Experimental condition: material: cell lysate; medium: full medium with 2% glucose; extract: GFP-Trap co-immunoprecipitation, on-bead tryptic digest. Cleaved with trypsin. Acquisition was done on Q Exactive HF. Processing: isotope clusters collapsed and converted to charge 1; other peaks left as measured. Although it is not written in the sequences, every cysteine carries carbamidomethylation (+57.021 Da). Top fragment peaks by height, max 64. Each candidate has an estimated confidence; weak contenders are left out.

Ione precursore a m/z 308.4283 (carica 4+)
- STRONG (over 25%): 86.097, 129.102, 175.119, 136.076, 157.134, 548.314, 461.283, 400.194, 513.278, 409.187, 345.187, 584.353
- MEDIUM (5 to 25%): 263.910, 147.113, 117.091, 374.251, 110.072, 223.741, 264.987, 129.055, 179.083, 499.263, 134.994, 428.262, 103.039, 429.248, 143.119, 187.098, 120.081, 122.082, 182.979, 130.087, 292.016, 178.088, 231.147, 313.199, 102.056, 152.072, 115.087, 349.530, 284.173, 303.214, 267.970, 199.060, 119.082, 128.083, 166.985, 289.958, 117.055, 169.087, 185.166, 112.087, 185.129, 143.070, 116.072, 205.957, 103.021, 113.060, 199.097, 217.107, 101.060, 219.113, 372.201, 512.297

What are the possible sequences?
  ALGRGEVSSAKR (confidence 0.99)

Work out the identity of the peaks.
86.097: L/I immonium
102.056: E immonium
112.087: R-NH3 immonium
157.134: a2
175.119: y1
185.129: b2
231.147: y4(2+)
303.214: y2
349.530: y10(3+)
374.251: y3
400.194: internal GRGE
461.283: y4
548.314: y5

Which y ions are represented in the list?
y1, y2, y3, y4, y5 and y10.